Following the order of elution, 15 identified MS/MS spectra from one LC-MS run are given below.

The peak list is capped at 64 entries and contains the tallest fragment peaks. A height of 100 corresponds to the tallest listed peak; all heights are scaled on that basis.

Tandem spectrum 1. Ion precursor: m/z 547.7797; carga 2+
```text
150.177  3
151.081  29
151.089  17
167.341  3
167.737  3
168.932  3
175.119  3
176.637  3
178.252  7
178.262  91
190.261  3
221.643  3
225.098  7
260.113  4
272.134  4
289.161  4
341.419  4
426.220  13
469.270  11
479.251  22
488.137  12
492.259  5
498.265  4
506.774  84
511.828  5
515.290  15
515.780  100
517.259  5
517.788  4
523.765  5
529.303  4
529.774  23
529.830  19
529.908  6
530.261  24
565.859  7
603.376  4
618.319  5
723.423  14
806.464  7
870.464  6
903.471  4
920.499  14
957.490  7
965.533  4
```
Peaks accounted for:
mz,ion
175.119,y1 +R
289.161,y2 +N
426.220,y3 +H
723.423,y6 +ALI
870.464,y7 +M[Oxidation]
957.490,y8 +S
479.251,y8^2
225.098,b2 +HS
272.134,y2-NH3
806.464,y7-CH4SO
492.259,b5-CH4SO
515.780,p-CH4SO^2
Sequence: HSM[Oxidation]ALIHNR (90%)

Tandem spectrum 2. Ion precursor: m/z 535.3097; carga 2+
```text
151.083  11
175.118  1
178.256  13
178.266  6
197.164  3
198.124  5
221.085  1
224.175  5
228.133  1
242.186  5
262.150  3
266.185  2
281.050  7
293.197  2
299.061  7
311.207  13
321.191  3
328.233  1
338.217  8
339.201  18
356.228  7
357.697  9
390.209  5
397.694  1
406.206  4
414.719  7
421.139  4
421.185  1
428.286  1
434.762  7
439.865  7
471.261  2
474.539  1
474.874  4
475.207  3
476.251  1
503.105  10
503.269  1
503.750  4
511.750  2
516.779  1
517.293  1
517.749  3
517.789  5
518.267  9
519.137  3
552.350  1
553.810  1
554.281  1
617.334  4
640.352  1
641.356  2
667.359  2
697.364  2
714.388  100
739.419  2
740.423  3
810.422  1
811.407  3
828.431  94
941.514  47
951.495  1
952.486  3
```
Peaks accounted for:
mz,ion
175.118,y1 +R
262.150,y2 +S
390.209,y3 +Q
518.267,y4 +Q
617.334,y5 +V
714.388,y6 +P
357.697,y6^2
828.431,y7 +N
414.719,y7^2
941.514,y8 +I
471.261,y8^2
242.186,b2 +KI
356.228,b3 +N
552.350,b5 +PV
697.364,y6-NH3
810.422,y7-H2O
811.407,y7-NH3
406.206,y7-NH3^2
224.175,b2-H2O
338.217,b3-H2O
339.201,b3-NH3
328.233,a3
228.133,IN internal
Sequence: KINPVQQSR (99%)

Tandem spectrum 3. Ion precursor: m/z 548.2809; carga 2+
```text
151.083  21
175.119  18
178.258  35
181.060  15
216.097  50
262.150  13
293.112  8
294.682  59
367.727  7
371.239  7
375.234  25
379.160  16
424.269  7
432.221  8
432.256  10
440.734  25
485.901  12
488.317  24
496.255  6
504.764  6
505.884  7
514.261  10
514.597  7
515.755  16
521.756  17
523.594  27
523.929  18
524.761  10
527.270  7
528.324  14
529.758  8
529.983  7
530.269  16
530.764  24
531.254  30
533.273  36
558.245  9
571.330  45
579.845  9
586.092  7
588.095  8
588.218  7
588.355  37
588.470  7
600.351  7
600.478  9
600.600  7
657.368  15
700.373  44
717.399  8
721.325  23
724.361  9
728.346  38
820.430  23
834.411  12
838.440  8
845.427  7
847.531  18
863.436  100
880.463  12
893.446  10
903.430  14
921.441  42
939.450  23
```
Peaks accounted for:
mz,ion
175.119,y1 +R
262.150,y2 +S
375.234,y3 +I
588.355,y5 +GR
294.682,y5^2
717.399,y6 +E
880.463,y7 +Y
440.734,y7^2
504.764,y8^2 +Q
216.097,b2 +SQ
379.160,b3 +Y
721.325,b6 +EGR
834.411,b7 +I
921.441,b8 +S
571.330,y5-NH3
700.373,y6-NH3
863.436,y7-NH3
432.221,y7-NH3^2
496.255,y8-NH3^2
903.430,b8-H2O
893.446,a8
293.112,YE internal
Sequence: SQYEGRISR (99%)

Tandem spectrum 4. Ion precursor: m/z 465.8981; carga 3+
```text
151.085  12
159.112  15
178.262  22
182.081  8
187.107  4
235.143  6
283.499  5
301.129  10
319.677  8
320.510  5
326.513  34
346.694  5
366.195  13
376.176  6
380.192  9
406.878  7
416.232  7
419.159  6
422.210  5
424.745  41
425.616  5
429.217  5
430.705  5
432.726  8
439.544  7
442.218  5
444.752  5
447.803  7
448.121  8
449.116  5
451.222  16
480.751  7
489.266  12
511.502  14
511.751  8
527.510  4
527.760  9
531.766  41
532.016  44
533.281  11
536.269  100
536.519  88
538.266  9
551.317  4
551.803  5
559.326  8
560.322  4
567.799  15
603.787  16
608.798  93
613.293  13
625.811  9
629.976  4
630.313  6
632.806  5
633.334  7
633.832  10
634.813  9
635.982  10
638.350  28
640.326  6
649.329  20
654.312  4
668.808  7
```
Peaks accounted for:
mz,ion
346.694,y5^2
424.745,y6^2 +R
489.266,y7^2 +E
442.218,y10^3 +TMD
419.159,b4
430.705,b7^2 +ERR
416.232,y6-NH3^2
480.751,y7-NH3^2
538.266,y8-NH3^2
603.787,y9-NH3^2
654.312,y10-NH3^2
Sequence: ATMDERRYTPR (90%)

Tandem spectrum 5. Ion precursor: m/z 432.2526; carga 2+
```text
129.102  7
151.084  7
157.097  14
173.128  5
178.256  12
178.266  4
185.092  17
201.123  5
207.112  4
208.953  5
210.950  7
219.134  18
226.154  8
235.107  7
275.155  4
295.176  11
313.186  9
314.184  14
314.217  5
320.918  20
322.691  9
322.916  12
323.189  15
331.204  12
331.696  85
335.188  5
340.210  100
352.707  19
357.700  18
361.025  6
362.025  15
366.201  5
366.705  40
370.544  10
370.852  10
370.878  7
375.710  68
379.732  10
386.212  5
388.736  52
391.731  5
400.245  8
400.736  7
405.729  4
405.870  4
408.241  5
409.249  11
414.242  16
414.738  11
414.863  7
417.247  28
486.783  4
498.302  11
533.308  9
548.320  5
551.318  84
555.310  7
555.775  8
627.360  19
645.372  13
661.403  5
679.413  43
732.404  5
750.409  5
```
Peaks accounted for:
mz,ion
219.134,y2 +SL
366.201,y3 +F
551.318,y5 +GK
679.413,y6 +K
340.210,y6^2
388.736,y7^2 +P
185.092,b2 +SP
313.186,b3 +K
498.302,b5 +GK
645.372,b6 +F
323.189,b6^2
732.404,b7 +S
366.705,b7^2
201.123,y2-H2O
533.308,y5-H2O
661.403,y6-H2O
331.204,y6-H2O^2
331.696,y6-NH3^2
379.732,y7-H2O^2
295.176,b3-H2O
627.360,b6-H2O
314.184,b6-H2O^2
357.700,b7-H2O^2
157.097,a2
207.112,FS-CO internal
226.154,PK internal
235.107,FS internal
314.217,KGK internal
Sequence: SPKGKFSL (99%)

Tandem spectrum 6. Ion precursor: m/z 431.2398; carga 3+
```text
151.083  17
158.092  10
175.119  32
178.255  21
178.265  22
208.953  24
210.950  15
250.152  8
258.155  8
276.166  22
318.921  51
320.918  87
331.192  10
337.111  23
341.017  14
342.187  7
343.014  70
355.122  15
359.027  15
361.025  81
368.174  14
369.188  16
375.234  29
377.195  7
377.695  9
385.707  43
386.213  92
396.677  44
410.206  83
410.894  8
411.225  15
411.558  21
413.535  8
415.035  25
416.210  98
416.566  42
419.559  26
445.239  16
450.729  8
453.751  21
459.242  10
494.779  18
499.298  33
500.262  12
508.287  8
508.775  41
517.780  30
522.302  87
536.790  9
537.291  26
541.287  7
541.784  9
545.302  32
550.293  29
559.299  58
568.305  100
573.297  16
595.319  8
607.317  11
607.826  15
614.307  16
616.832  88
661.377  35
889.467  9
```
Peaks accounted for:
mz,ion
175.119,y1 +R
276.166,y2 +T
375.234,y3 +V
522.302,y4 +F
453.751,y7^2 +PMR
517.780,y8^2 +Q
568.305,y9^2 +T
258.155,b2 +RT
386.213,b3 +Q
614.307,b5 +PM
385.707,b6^2 +R
459.242,b7^2 +F
508.775,b8^2 +V
559.299,b9^2 +T
158.092,y1-NH3
661.377,y5-NH3
331.192,y5-NH3^2
889.467,y7-NH3
445.239,y7-NH3^2
369.188,b3-NH3
377.195,b6-NH3^2
450.729,b7-NH3^2
500.262,b8-NH3^2
550.293,b9-H2O^2
Sequence: RTQPMRFVTR (99%)

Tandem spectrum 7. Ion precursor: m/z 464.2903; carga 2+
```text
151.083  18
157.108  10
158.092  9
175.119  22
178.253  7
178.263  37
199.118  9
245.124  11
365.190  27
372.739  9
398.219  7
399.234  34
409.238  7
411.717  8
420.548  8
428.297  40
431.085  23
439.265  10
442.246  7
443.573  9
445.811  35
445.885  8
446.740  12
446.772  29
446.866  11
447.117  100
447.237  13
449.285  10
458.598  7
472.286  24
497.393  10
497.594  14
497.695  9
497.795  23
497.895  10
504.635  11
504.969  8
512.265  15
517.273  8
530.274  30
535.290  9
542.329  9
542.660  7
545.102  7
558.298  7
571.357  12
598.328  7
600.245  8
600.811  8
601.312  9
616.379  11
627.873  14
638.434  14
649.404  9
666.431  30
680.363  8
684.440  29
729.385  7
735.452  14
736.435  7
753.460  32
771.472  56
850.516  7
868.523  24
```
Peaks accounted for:
mz,ion
175.119,y1 +R
472.286,y4 +PIS
571.357,y5 +V
684.440,y6 +I
771.472,y7 +S
666.431,b6
753.460,b7 +S
157.108,y1-H2O
158.092,y1-NH3
245.124,y2-NH3
439.265,b4-NH3
649.404,b6-NH3
735.452,b7-H2O
736.435,b7-NH3
638.434,a6
Sequence: RSIVPISR (99%)

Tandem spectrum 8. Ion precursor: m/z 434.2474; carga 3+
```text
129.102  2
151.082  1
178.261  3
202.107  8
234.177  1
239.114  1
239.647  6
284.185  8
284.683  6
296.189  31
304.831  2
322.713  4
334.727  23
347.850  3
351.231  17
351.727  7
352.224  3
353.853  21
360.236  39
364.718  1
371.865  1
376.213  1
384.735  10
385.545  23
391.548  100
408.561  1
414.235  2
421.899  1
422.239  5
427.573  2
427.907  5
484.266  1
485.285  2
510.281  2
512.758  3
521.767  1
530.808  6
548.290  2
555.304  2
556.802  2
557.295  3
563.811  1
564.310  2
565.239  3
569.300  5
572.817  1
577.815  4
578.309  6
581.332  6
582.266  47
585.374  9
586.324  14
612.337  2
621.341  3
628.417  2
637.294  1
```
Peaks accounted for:
mz,ion
360.236,y5^2
572.817,y8^2 +FYD
582.266,b4
577.815,b8^2
129.102,y1-H2O
351.727,y5-NH3^2
563.811,y8-H2O^2
564.310,y8-NH3^2
565.239,b4-NH3
512.758,b7-NH3^2
569.300,b8-NH3^2
Sequence: RFYDRRFLK (90%)

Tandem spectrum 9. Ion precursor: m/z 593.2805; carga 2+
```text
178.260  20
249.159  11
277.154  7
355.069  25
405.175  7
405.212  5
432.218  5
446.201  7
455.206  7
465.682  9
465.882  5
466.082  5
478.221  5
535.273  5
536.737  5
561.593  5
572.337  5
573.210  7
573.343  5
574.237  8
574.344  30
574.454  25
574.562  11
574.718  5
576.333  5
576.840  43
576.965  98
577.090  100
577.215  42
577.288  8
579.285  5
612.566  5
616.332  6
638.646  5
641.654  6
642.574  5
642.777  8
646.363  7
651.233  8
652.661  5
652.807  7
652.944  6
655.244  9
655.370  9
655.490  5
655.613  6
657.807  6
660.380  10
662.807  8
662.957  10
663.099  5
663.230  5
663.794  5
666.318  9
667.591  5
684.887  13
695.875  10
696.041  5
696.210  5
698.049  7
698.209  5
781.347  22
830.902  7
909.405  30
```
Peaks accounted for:
mz,ion
432.218,y3 +EQR
579.285,y4 +F
666.318,y5 +S
781.347,y6 +D
909.405,y7 +Q
455.206,y7^2
536.737,y8^2 +Y
277.154,b2 +IY
405.212,b3 +Q
446.201,y7-H2O^2
249.159,a2
Sequence: IYQDSFEQR (90%)

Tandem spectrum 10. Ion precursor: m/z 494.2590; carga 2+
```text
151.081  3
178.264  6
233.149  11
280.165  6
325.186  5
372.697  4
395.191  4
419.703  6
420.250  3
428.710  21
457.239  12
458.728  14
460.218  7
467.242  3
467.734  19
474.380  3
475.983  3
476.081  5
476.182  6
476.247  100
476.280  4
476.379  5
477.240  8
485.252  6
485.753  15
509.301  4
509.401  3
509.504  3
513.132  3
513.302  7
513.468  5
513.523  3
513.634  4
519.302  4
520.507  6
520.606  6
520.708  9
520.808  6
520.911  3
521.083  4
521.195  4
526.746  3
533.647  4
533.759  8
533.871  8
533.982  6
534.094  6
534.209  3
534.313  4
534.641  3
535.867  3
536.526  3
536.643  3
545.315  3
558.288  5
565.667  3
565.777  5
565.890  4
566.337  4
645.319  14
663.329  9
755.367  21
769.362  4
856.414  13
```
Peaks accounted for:
mz,ion
233.149,y2 +TL
663.329,y7
325.186,b3 +QPV
755.367,b8
856.414,b9 +T
457.239,y5-H2O
558.288,y6-H2O
645.319,y7-H2O
395.191,b4-NH3
485.252,p-H2O^2
Sequence: QPVSTGGQTL (90%)

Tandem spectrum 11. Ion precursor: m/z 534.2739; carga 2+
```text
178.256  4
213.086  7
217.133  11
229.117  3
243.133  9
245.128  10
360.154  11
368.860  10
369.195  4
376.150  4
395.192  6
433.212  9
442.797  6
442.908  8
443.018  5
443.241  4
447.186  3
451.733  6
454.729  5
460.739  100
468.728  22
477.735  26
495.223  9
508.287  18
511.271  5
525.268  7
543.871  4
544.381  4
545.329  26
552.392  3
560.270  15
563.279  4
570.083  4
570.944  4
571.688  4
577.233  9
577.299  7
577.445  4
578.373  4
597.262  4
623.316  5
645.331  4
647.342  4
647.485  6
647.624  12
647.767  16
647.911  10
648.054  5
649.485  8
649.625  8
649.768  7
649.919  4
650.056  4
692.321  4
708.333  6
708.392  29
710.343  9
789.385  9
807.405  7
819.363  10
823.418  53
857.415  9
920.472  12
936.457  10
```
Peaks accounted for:
mz,ion
545.329,y5
708.392,y6 +Y
823.418,y7 +D
920.472,y8 +P
460.739,y8^2
245.128,b2 +FP
360.154,b3 +D
708.333,b6 +YGK
807.405,b7 +V
468.728,b8^2 +E
243.133,y2-H2O
451.733,y8-H2O^2
789.385,b7-H2O
217.133,a2
525.268,p-H2O^2
213.086,PD internal
229.117,VE internal
376.150,PDY internal
Sequence: FPDYGKVEL (99%)

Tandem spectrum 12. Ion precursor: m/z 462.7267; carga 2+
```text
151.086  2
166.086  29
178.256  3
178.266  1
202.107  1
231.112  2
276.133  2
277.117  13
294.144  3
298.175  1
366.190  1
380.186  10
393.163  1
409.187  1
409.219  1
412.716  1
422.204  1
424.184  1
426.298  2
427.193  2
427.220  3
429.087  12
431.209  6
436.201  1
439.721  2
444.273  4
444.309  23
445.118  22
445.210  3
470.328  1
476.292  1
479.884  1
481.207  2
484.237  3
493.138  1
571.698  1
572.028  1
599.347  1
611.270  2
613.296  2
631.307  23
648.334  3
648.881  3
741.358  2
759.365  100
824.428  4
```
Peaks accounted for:
mz,ion
166.086,y1 +F
294.144,y2 +Q
298.175,b3 +VPT
427.220,b4 +E
484.237,b5 +G
631.307,b6 +F
759.365,b7 +Q
276.133,y2-H2O
277.117,y2-NH3
424.184,y3-NH3
481.207,y4-NH3
613.296,b6-H2O
741.358,b7-H2O
Sequence: VPTEGFQF (98%)

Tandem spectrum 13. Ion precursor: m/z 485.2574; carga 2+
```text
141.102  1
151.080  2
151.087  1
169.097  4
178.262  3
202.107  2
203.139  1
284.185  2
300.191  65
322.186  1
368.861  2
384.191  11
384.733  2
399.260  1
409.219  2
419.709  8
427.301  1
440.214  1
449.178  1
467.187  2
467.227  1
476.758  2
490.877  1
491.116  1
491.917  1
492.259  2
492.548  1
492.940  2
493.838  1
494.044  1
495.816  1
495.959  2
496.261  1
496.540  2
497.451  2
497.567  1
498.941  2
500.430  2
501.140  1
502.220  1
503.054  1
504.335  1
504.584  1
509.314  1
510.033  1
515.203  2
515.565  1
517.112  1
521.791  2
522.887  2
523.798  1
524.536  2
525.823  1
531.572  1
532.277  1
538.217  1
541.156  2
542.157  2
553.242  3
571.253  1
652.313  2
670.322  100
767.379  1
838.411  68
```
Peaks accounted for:
mz,ion
203.139,y2 +AL
300.191,y3 +P
399.260,y4 +V
571.253,b6
670.322,b7 +V
767.379,b8 +P
838.411,b9 +A
553.242,b6-H2O
652.313,b7-H2O
141.102,PA-CO internal
169.097,PA internal
440.214,PIGGD internal
Sequence: MPIGGDVPAL (90%)

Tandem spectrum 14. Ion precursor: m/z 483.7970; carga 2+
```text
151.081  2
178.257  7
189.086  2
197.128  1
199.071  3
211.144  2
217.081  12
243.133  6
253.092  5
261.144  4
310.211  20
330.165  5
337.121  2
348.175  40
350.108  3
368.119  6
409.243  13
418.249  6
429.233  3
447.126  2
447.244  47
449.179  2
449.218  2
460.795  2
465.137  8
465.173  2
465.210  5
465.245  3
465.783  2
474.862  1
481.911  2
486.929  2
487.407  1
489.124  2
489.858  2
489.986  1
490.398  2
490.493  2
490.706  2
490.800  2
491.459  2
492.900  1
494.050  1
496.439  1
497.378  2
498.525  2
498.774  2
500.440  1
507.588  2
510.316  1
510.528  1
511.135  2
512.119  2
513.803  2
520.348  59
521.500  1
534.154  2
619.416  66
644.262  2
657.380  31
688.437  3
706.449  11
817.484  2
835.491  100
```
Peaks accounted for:
mz,ion
261.144,y2 +EL
348.175,y3 +S
447.244,y4 +V
657.380,y6 +PI
211.144,b2 +IP
310.211,b3 +V
520.348,b5 +PI
619.416,b6 +V
706.449,b7 +S
835.491,b8 +E
243.133,y2-H2O
330.165,y3-H2O
429.233,y4-H2O
688.437,b7-H2O
817.484,b8-H2O
189.086,SE-CO internal
197.128,PV internal
199.071,SE-H2O internal
217.081,SE internal
Sequence: IPVPIVSEL (98%)

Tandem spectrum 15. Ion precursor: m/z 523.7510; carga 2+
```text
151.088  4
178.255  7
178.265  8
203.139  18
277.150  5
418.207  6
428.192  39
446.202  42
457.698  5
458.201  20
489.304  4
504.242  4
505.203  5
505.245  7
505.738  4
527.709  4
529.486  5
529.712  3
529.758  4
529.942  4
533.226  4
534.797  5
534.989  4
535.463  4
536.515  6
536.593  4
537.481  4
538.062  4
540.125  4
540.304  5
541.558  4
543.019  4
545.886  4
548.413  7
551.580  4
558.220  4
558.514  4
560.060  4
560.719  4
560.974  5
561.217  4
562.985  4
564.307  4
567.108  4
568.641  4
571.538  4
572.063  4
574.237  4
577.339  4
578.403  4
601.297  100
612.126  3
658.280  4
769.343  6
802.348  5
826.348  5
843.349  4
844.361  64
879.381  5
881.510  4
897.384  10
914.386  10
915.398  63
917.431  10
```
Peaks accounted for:
mz,ion
203.139,y2 +AL
504.242,y4 +DW
601.297,y5 +P
446.202,b4
658.280,b6 +PD
844.361,b7 +W
915.398,b8 +A
428.192,b4-H2O
826.348,b7-H2O
897.384,b8-H2O
418.207,a4
Sequence: TASWPDWAL (99%)

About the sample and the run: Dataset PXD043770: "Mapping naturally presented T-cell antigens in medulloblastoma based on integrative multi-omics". Origin (species): Homo sapiens. Immunopeptidomics atlas of medulloblastoma: HLA class I and class II peptides were immunoprecipitated from tumors of patients and sequenced by LC-MS/MS to find tumor-associated antigens, compared against a benign immunopeptidome database and integrated with transcriptomic and epigenetic data. Each tumor gives HLA class I and, for some, class II eluates, often with repeated injections. The sample: material: brain tumor tissue; clinical group: medulloblastoma; extract: HLA class I immunoprecipitation (W6/32). Protease treatment was omitted before the peptides were measured. Acquisition details: instrument Orbitrap Fusion Lumos, fragmentation CID.